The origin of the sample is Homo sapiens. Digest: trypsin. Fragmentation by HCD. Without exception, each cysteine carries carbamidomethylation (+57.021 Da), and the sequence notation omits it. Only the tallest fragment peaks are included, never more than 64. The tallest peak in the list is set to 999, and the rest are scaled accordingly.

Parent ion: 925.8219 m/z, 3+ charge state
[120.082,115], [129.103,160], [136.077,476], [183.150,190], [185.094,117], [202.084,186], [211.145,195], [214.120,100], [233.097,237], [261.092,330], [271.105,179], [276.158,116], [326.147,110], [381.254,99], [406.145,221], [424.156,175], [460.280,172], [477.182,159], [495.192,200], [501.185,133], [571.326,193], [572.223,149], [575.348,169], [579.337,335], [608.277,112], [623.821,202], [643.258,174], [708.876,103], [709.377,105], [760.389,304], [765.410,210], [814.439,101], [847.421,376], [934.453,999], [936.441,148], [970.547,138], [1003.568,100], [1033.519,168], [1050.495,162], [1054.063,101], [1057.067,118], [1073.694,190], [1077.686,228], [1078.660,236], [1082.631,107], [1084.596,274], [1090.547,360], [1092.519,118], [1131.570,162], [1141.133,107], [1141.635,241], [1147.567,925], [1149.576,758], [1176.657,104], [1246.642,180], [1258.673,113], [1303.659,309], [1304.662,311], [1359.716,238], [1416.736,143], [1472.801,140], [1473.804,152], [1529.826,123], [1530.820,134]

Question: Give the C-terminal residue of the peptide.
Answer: K = lysine.

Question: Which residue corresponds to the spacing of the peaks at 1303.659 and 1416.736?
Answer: The gap amounts to 113.077; the matching residue is leucine or isoleucine (L/I) at residue mass 113.084.

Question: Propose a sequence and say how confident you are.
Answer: EMYALTQGRVPIIGVGGVSSGQDALEK - 99%

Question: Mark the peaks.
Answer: 276.158 y2, 460.280 y4, 760.389 y7, 847.421 y8, 934.453 y9, 1033.519 y10, 1090.547 y11, 1147.567 y12, 1303.659 y14, 1416.736 y15, 708.876 y15²⁺, 1084.596 y22²⁺, 1141.133 y23²⁺, 1176.657 y24²⁺, 261.092 b2, 424.156 b3, 495.192 b4, 608.277 b5, 1149.576 b10, 1246.642 b11, 623.821 b11²⁺, 1359.716 b12, 1472.801 b13, 1529.826 b14, 765.410 b14²⁺, 129.103 y1-H2O, 406.145 b3-H2O, 477.182 b4-H2O, 1131.570 b10-H2O, 233.097 a2, 183.150 int. PI-CO, 211.145 int. PI, 214.120 int. GVG, 381.254 int. PIIG, 136.077 Imm-Y, 709.377 y15²⁺ M+1, 1141.635 y23²⁺ M+1, 1304.662 y14 M+1, 1473.804 b13 M+1, 1530.820 b14 M+1